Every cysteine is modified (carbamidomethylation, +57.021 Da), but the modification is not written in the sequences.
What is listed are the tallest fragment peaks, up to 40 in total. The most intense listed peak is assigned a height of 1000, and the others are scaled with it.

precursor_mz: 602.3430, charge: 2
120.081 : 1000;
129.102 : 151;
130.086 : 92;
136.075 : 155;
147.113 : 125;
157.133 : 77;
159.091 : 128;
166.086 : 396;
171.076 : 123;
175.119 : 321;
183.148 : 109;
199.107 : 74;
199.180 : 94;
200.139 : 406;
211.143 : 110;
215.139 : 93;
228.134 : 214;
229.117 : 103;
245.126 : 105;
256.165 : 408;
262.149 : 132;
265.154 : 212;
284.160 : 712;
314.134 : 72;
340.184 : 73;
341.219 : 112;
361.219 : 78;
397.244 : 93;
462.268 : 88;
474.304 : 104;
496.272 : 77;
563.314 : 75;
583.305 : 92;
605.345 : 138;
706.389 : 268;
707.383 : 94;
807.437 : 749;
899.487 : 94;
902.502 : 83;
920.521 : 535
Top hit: [Acetyl]-GAILTTMLVSR
How sure: very high, 99%
Could also be: none
PTMs: acetylation on the N-terminus | Elemental formula: C52H94N14O16S | Precursor mass error: +1.8 ppm | Matched intensity: 48% | Protein: Calcium/calmodulin-dependent protein kinase type II subunit gamma (CAMK2G, Q13555) | Precursor neutral mass: 1202.671 Da | Order not shown by the fragments: G1-A2
Labelled peaks: {"y1": 175.119, "y2": 262.149, "y3": 361.219, "y4": 474.304, "y5": 605.345, "y6": 706.389, "y7": 807.437, "y8": 920.521, "b2": 171.076, "b3": 284.160, "b4": 397.244, "y2-NH3": 245.126, "y8-H2O": 902.502, "a3": 256.165, "internal LT": 215.139}

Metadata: Material from Homo sapiens was analysed. Recorded for this sample: run type: fraction series; material: post-mortem brain tissue; clinical group: dementia; fraction: ERLIC fraction 04. Digestion protease: trypsin. The method of fragmentation was HCD.